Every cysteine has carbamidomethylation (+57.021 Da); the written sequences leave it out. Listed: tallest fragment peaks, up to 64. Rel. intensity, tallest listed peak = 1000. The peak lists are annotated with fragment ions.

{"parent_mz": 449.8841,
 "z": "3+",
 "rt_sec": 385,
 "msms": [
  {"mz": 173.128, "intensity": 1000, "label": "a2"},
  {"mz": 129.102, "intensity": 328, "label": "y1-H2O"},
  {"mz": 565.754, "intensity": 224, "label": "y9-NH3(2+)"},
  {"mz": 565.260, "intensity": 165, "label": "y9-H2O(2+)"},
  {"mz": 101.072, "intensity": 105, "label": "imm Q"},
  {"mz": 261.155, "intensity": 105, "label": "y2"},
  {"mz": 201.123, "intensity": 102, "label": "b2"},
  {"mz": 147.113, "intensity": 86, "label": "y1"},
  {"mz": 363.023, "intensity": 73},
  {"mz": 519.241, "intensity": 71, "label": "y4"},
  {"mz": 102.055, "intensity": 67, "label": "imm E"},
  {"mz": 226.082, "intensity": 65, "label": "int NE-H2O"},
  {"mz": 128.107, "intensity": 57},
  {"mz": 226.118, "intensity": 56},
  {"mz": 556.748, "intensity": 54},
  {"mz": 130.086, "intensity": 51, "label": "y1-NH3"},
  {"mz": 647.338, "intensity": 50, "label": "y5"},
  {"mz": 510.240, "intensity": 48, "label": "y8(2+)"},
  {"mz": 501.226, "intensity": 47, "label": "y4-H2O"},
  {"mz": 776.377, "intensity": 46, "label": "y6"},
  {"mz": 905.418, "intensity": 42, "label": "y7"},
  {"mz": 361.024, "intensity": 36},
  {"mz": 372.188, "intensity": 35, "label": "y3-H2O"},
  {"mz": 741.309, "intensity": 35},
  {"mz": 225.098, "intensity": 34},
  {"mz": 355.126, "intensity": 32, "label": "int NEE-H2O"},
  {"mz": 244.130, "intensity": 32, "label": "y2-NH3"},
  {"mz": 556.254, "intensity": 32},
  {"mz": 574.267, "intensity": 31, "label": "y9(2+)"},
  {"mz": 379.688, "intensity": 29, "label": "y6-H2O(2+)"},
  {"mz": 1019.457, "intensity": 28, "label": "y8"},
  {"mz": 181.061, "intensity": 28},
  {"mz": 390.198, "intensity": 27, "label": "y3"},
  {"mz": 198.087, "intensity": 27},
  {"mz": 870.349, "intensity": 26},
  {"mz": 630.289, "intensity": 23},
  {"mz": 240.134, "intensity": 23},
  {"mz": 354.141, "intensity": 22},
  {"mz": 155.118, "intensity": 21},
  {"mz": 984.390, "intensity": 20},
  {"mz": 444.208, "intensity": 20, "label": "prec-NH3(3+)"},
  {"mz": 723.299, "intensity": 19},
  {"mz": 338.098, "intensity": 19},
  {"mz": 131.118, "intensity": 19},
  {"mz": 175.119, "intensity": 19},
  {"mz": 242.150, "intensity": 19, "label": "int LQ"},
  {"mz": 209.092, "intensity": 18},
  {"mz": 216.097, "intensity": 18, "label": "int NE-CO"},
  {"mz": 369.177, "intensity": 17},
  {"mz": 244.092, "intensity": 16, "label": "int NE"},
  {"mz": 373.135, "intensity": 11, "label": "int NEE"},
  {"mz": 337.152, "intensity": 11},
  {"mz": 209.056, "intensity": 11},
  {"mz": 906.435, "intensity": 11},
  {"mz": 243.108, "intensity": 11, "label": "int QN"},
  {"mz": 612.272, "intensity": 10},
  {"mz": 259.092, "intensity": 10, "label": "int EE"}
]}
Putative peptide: SLQNEEKEENK
Certainty: 99%
PTMs: none
Molecular formula: C54H90N16O24
Cleavages seen: 9 of 10
Protein match: Sperm surface protein Sp17 (SPA17, Q15506)
Residues: 141-151
Neutral mass: 1346.630 Da
Residues whose order the peaks leave open: S1-L2

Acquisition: Species sampled: Homo sapiens. Conditions of this sample: material: ejaculated spermatozoa. The fragments were produced by HCD.